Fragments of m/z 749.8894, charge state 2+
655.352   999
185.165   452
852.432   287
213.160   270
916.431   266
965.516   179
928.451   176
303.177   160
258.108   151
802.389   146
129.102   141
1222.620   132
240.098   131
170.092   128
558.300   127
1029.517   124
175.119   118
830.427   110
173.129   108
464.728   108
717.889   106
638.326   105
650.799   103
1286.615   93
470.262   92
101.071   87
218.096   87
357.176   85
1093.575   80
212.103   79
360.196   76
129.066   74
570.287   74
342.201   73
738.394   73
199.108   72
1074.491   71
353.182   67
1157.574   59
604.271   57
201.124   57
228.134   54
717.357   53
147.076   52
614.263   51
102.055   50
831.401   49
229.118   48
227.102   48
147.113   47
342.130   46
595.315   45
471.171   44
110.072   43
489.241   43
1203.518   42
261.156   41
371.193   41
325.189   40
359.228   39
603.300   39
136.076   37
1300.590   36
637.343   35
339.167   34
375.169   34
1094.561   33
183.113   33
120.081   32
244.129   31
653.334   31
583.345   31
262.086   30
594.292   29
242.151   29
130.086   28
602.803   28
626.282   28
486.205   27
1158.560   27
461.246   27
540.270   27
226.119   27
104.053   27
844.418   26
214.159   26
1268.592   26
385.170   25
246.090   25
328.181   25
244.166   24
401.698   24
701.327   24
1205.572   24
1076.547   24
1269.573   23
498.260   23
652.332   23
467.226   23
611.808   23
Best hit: IVEQLNM[Oxidation]PPTGQR, probability 99%
Calculated mass: 1497.7610 Da | Mass error: +2.2 ppm | Intensity explained: 66% | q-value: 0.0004 | Neutral mass: 1497.764 Da | Order not fixed by the main ion series: I1-V2
Peaks accounted for: 175.119: y1 | 303.177: y2 | 360.196: y3 | 461.246: y4 | 558.300: y5 | 655.352: y6 | 328.181: y6++ | 802.389: y7 | 401.698: y7++ | 916.431: y8 | 1029.517: y9 | 1157.574: y10 | 1286.615: y11 | 213.160: b2 | 342.201: b3 | 470.262: b4 | 583.345: b5 | 844.418: b7 | 637.343: y6-H2O | 638.326: y6-NH3 | 738.394: y7-CH4SO | 852.432: y8-CH4SO | 965.516: y9-CH4SO | 1093.575: y10-CH4SO | 570.287: y10-H2O++ | 1222.620: y11-CH4SO | 185.165: a2 | 717.889: precursor-CH4SO++ | 199.108: int. PT | 201.124: int. VE-CO | 228.134: int. LN | 229.118: int. VE | 240.098: int. EQ-H2O | 242.151: int. QL | 258.108: int. EQ | 262.086: int. NM[Oxidation] | 339.167: int. VEQ-H2O | 353.182: int. PPTG | 357.176: int. VEQ | 371.193: int. EQL | 375.169: int. LNM[Oxidation] | 101.071: imm. Q | 102.055: imm. E | 104.053: imm. M

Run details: Species: Drosophila melanogaster. Sample conditions: strain: w1118; material: ovary; genotype: wild type (control); time: 3-5 days old; treatment: Nxf3 immunoprecipitation; extract: anti-Nxf3 immunoprecipitate, on-bead trypsin digest. Enzyme: trypsin. MS/MS on Q Exactive HF, fragmentation by HCD.